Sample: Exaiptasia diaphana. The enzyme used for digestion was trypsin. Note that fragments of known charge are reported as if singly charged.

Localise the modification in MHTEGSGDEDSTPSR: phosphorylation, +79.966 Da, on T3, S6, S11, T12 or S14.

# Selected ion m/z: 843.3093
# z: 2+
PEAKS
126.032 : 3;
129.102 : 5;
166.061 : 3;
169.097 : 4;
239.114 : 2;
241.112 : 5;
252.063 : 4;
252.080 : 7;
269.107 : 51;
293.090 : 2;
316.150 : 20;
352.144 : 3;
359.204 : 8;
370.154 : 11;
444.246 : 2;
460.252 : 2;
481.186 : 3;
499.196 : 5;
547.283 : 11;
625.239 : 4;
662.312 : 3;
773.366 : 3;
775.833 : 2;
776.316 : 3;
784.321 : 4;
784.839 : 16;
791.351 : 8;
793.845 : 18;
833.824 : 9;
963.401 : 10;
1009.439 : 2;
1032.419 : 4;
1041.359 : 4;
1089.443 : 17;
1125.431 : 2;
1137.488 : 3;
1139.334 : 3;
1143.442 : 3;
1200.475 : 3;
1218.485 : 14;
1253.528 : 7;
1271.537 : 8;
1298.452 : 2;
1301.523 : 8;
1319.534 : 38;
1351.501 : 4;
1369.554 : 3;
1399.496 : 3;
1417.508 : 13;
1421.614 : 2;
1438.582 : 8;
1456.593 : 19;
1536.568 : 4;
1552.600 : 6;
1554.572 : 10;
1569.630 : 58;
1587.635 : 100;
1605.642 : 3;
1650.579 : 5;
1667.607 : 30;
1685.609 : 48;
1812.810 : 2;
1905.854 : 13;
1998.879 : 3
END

Assigned site S6: MHTEGS[+79.9663]GDEDSTPSR. S6 fits b3 at 370.154 and b4 at 499.196; the alternative, T3, fails to. It is S6, and not S11, that fits y5 at 547.283, y7 at 791.351 and y9 at 963.401. S6 fits y5 at 547.283, y7 at 791.351 and y9 at 963.401; the alternative, T12, fails to.

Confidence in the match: 0.99
Peak labels: y3 = 359.204, y4 = 460.252, y5 = 547.283, y6 = 662.312, y7 = 791.351, y9 = 963.401, y13 = 1417.508, y14 = 1554.572, b2 = 269.107, b3 = 370.154, b4 = 499.196, b10 = 1139.334, y10-H3PO4 = 1032.419, y11-H3PO4 = 1089.443, y12-H3PO4 = 1218.485, y12-H2O = 1298.452, y13-H3PO4 = 1319.534, y13-H2O = 1399.496, y14-H3PO4 = 1456.593, y14-H2O = 1536.568, b3-H2O = 352.144, b4-H2O = 481.186, b6-H3PO4 = 625.239, b10-H3PO4 = 1041.359, a2 = 241.112, parent = 1685.609